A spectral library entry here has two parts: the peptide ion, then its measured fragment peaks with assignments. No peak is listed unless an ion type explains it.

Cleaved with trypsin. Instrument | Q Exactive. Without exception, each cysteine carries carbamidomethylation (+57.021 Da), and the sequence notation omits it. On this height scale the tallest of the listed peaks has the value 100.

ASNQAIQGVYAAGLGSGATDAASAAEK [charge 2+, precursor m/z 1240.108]
243.110 (rel. int. 12.6) int(NQ)
276.156 (rel. int. 3.8) y2
314.146 (rel. int. 8.7) int(NQA)
330.143 (rel. int. 4.2) int(SNQ)
347.196 (rel. int. 14.5) y3
384.154 (rel. int. 3.9) b4-NH3
401.180 (rel. int. 26.7) b4
418.231 (rel. int. 16.0) y4
454.208 (rel. int. 4.5) b5-H2O
455.186 (rel. int. 17.7) b5-NH3
472.217 (rel. int. 53.8) b5
505.263 (rel. int. 31.6) y5
567.292 (rel. int. 11.2) b6-H2O
568.276 (rel. int. 22.9) y13²⁺
576.302 (rel. int. 20.3) y6
585.302 (rel. int. 28.7) b6
647.338 (rel. int. 35.9) y7
696.336 (rel. int. 5.6) b7-NH3
713.357 (rel. int. 16.4) b7
753.362 (rel. int. 10.9) b8-NH3
762.365 (rel. int. 16.6) y8
770.385 (rel. int. 18.2) b8
851.438 (rel. int. 4.4) b9-H2O
852.432 (rel. int. 13.4) b9-NH3
863.416 (rel. int. 18.3) y9
869.455 (rel. int. 28.9) b9
934.453 (rel. int. 5.7) y10
991.472 (rel. int. 23.4) y11
1032.518 (rel. int. 10.1) b10
1078.510 (rel. int. 18.7) y12
1103.544 (rel. int. 11.5) b11
1135.529 (rel. int. 76.1) y13
1231.618 (rel. int. 8.5) b13
1248.615 (rel. int. 17.6) y14
1305.632 (rel. int. 91.9) y15
1376.677 (rel. int. 61.1) y16
1447.714 (rel. int. 59.6) y17
1592.744 (rel. int. 5.3) y18-H2O
1610.772 (rel. int. 100.0) y18
1709.838 (rel. int. 12.0) y19
1766.865 (rel. int. 66.1) y20
1877.897 (rel. int. 34.4) y21-NH3
1894.923 (rel. int. 31.3) y21
2007.987 (rel. int. 16.1) y22
Conf.: firm

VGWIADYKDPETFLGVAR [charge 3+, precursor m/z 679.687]
143.118 (rel. int. 3.9) int(LG-CO)
157.098 (rel. int. 6.7) b2
159.093 (rel. int. 100.0) imm(W)
171.113 (rel. int. 4.4) int(LG)
175.120 (rel. int. 9.6) y1
199.108 (rel. int. 2.1) int(PE-CO)
216.115 (rel. int. 3.8) int(GW-CO)
221.130 (rel. int. 2.3) int(TF-CO)
227.103 (rel. int. 5.3) int(PE)
244.110 (rel. int. 24.1) int(GW)
244.132 (rel. int. 4.4) int(KD)
246.156 (rel. int. 4.7) y2
249.125 (rel. int. 2.2) int(TF)
292.167 (rel. int. 15.2) int(YK)
300.159 (rel. int. 5.4) int(IAD)
343.178 (rel. int. 44.1) b3
350.138 (rel. int. 2.1) int(ADY)
357.193 (rel. int. 8.0) int(GWI)
402.248 (rel. int. 37.8) y4
407.195 (rel. int. 13.1) int(DYK)
456.263 (rel. int. 5.2) b4
495.277 (rel. int. 6.2) y9²⁺
515.333 (rel. int. 26.9) y5
522.227 (rel. int. 6.6) int(DYKD)
616.839 (rel. int. 9.8) y11²⁺
642.326 (rel. int. 2.0) b6
662.403 (rel. int. 19.7) y6
698.372 (rel. int. 20.8) y12²⁺
755.878 (rel. int. 8.8) y13²⁺
763.452 (rel. int. 21.6) y7
782.395 (rel. int. 7.0) y14-H2O²⁺
791.404 (rel. int. 28.2) y14²⁺
847.944 (rel. int. 14.4) y15²⁺
848.447 (rel. int. 16.9) y15²⁺ 13C
969.497 (rel. int. 12.7) y17²⁺
971.541 (rel. int. 4.2) y9-H2O
989.545 (rel. int. 91.6) y9
1048.516 (rel. int. 5.6) b9
1104.575 (rel. int. 39.5) y10
1232.664 (rel. int. 8.0) y11
Conf.: firm

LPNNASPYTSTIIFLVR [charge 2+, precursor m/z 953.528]
136.076 (rel. int. 3.4) imm(Y)
175.120 (rel. int. 15.5) y1
183.150 (rel. int. 9.1) a2
211.145 (rel. int. 4.7) b2
212.103 (rel. int. 11.8) int(PN)
274.188 (rel. int. 2.8) y2
300.130 (rel. int. 3.4) int(NNA)
325.188 (rel. int. 4.7) b3
326.148 (rel. int. 10.8) int(PNN)
397.186 (rel. int. 17.0) int(PNNA)
422.207 (rel. int. 3.7) b4-NH3
439.233 (rel. int. 9.4) b4
482.274 (rel. int. 12.0) a5
484.216 (rel. int. 12.1) int(PNNAS)
493.248 (rel. int. 3.5) b5-NH3
510.268 (rel. int. 16.1) b5
534.343 (rel. int. 2.7) y4
579.294 (rel. int. 10.1) b6-H2O
580.281 (rel. int. 10.7) b6-NH3
597.304 (rel. int. 8.6) b6
888.483 (rel. int. 4.4) y16-NH3²⁺
896.988 (rel. int. 9.1) y16²⁺
945.014 (rel. int. 12.7) parent-NH3²⁺
948.594 (rel. int. 8.4) y8
1049.652 (rel. int. 16.7) y9
1212.702 (rel. int. 8.2) y10
1309.755 (rel. int. 100.0) y11
1396.796 (rel. int. 43.3) y12
1467.819 (rel. int. 12.6) y13
1581.864 (rel. int. 8.2) y14
1695.928 (rel. int. 7.6) y15
Conf.: firm

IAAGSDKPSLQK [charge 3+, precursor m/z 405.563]
84.046 (rel. int. 5.8) imm(Q-NH3)
84.082 (rel. int. 14.8) imm(K-NH3)
86.097 (rel. int. 100.0) imm(L/I)
101.072 (rel. int. 8.0) imm(Q)
115.088 (rel. int. 15.5) int(AA-CO)
129.067 (rel. int. 6.3) int(AG)
129.103 (rel. int. 31.3) y1-H2O
130.087 (rel. int. 9.5) y1-NH3
143.083 (rel. int. 15.1) int(AA)
147.114 (rel. int. 16.1) y1
157.135 (rel. int. 24.2) a2
185.130 (rel. int. 18.3) b2
200.104 (rel. int. 4.1) int(AAG)
244.131 (rel. int. 2.7) int(DK)
257.163 (rel. int. 3.3) y2-H2O
258.146 (rel. int. 7.5) y2-NH3
331.126 (rel. int. 2.9) int(AGSD)
451.754 (rel. int. 5.4) y8²⁺
480.265 (rel. int. 14.4) y9²⁺
506.780 (rel. int. 2.9) y10-H2O²⁺
507.272 (rel. int. 1.6) y10-NH3²⁺
515.784 (rel. int. 26.0) y10²⁺
551.301 (rel. int. 23.4) y11²⁺
572.345 (rel. int. 18.9) y5
700.441 (rel. int. 4.6) y6
815.459 (rel. int. 3.6) y7
827.428 (rel. int. 2.7) b9
959.525 (rel. int. 5.4) y9
Conf.: firm

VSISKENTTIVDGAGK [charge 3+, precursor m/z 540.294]
129.103 (rel. int. 74.4) y1-H2O
130.087 (rel. int. 11.5) y1-NH3
147.114 (rel. int. 27.4) y1
159.114 (rel. int. 59.7) a2
173.130 (rel. int. 26.5) int(SI-CO)
186.125 (rel. int. 9.7) y2-H2O
187.109 (rel. int. 61.6) b2
201.124 (rel. int. 14.0) int(SI)
204.135 (rel. int. 35.8) y2
216.135 (rel. int. 35.4) int(SK)
275.173 (rel. int. 9.8) y3
282.182 (rel. int. 9.6) b3-H2O
332.194 (rel. int. 58.3) y4
447.222 (rel. int. 60.0) y5
471.752 (rel. int. 9.6) b9-H2O²⁺
546.291 (rel. int. 100.0) y6
616.830 (rel. int. 35.3) y12²⁺
651.342 (rel. int. 13.3) y13-H2O²⁺
659.376 (rel. int. 52.1) y7
660.348 (rel. int. 75.7) y13²⁺
707.884 (rel. int. 8.9) y14-H2O²⁺
716.889 (rel. int. 35.8) y14²⁺
751.404 (rel. int. 14.2) y15-H2O²⁺
751.897 (rel. int. 17.3) y15-NH3²⁺
861.471 (rel. int. 14.1) y9
942.488 (rel. int. 10.6) b9-H2O
975.514 (rel. int. 26.8) y10
1104.558 (rel. int. 32.1) y11
1319.680 (rel. int. 9.5) y13
Conf.: firm